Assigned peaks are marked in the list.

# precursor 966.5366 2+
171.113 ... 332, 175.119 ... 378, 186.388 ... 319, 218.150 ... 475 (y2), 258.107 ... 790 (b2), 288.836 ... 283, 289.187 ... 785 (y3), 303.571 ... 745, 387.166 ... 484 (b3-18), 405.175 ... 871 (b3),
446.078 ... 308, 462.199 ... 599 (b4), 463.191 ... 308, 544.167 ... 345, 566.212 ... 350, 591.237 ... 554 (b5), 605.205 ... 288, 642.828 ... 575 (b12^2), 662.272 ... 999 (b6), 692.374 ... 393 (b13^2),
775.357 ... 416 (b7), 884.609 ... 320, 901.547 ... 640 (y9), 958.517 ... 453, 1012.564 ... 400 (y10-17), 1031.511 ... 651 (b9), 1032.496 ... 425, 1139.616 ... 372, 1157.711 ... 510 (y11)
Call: (fo)-QTFGEAIKQPGVVFIAAK
Confidence in the match: high, 90%
Chemical formula: C90H142N22O25; Calculated monoisotopic mass: 1931.0516 Da; Error: +3.6 ppm; Intensity explained: 64%; Bond coverage: 11 of 17; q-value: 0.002; Precursor neutral mass: 1931.059 Da; Order taken from the database: Q1-T2, K8-Q9, P10-V12, F14-I15, A17-K18

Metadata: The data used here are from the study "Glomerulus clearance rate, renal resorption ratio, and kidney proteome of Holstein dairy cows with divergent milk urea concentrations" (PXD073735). Sample source (organism): Bos taurus. Conditions of this sample: strain: German Holstein; material: kidney cortex and medulla; medium: total mixed ration, 15% crude protein. Peptides were generated by digestion with trypsin. Acquired on Q Exactive HF.